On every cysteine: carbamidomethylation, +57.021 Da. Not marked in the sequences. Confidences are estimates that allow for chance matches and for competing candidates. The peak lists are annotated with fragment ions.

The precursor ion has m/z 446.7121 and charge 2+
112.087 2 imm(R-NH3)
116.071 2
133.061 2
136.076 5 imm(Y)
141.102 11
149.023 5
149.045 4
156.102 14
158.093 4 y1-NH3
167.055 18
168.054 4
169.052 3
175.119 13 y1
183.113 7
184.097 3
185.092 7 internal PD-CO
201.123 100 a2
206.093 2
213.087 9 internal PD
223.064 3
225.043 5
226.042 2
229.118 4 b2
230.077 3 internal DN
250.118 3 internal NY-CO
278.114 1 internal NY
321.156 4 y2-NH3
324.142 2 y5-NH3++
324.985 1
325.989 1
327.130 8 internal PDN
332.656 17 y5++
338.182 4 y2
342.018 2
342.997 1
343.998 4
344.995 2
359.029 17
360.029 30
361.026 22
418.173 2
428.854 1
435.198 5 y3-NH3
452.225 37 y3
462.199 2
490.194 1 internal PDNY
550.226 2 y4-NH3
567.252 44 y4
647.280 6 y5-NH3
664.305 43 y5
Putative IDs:
* DIPDNYR, 0.99
Monoisotopic mass: 891.4086 Da | Precursor mass error: +1.1 ppm | Intensity explained: 66% | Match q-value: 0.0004 | Organism: Rattus norvegicus | Observed mass: 891.410 Da

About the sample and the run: Species sampled: Rattus norvegicus. Sample details: method: nanoLC-MS/MS, data-dependent acquisition, label-free. The protein sample was treated with trypsin for digestion.